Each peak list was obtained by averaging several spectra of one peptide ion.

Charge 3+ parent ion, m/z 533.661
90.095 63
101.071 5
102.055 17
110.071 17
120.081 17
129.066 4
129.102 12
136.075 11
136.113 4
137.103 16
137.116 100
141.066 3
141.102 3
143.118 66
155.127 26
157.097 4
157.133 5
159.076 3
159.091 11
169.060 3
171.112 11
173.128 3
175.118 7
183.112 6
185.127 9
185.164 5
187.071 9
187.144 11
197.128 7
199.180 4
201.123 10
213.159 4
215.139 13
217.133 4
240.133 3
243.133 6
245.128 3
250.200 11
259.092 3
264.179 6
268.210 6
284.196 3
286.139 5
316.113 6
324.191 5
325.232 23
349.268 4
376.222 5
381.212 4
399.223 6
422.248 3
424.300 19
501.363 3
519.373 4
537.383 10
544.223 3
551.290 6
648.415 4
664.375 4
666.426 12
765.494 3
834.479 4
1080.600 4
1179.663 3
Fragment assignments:
102.055  immonium E
137.116  y1-H2O
143.118  a2
155.127  y1
171.112  b2
250.200  y2-H2O
268.210  y2
284.196  b3
286.139  internal VGE
316.113  internal GEE
325.232  y3
349.268  internal IK[Label:13C(6)15N(2)]V
399.223  internal EIVG
422.248  internal K[Label:13C(6)15N(2)]VGE
424.300  y4
501.363  b5-H2O
519.373  b5
537.383  y5
648.415  y6-H2O
666.426  y6
765.494  y7
834.479  b8
1080.600  y10
1179.663  y11
Best match: GIIK[Label:13C(6)15N(2)]VGEEVEIVGIK[Label:13C(6)15N(2)] (prob. 0.99)
Modifications: a heavy SILAC label on K4 and a heavy SILAC label on K15; Monoisotopic mass: 1597.9626 Da; Share of listed intensity explained: 52%; Bond coverage: 11 of 14; Order taken from the database: G1-I2, G6-E8

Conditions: Species of origin: Escherichia coli. The spectra were recorded with HCD fragmentation.